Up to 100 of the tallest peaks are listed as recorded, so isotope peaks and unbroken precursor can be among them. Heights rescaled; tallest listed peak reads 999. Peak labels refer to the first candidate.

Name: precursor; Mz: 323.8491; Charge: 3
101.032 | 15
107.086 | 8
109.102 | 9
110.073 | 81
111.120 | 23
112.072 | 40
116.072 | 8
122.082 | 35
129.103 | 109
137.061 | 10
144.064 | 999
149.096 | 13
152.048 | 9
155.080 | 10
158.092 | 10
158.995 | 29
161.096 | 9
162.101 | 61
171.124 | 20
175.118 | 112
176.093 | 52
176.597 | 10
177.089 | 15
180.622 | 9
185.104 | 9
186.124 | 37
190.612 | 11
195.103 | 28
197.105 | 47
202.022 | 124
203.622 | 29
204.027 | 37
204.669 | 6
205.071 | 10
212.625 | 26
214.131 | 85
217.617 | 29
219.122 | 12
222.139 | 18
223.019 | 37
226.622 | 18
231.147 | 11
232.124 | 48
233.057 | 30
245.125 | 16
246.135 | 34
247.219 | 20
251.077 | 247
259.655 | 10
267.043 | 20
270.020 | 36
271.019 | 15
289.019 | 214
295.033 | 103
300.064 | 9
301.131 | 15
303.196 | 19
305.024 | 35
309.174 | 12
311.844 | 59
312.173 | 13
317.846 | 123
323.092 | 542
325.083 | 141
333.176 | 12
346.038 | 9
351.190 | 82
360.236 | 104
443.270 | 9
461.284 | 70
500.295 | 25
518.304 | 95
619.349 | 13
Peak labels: 175.118 y1 +R, 360.236 y3 +GK, 180.622 y3++, 461.284 y4 +T, 231.147 y4++, 518.304 y5 +G, 259.655 y5++, 619.349 y6 +T, 214.131 b2 +GR, 351.190 b3 +H, 226.622 b4++ +T, 158.092 y1-NH3, 443.270 y4-H2O, 222.139 y4-H2O++, 500.295 y5-H2O, 197.105 b2-NH3, 333.176 b3-H2O, 217.617 b4-H2O++, 317.846 p-H2O+++, 110.073 imm(H)
Hits:
#1 GRHTGTGKR, probability 0.99
Modified residues: none
Monoisotopic mass: 968.5264 Da
Mass error: -1.0 ppm
Backbone bonds with an ion: 6 of 8
Measured neutral mass: 968.525 Da
Residues the ladder does not order: G1-R2, G7-K8

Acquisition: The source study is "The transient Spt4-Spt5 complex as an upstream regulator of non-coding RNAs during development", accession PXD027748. Species sampled: Paramecium tetraurelia. Recorded for this sample: material: whole-cell extract; time: beginning of sexual cycle (meiosis); medium: WGP medium, then starved; extract: anti-FLAG immunoprecipitate. The digest was prepared with trypsin. Data acquired on Q Exactive.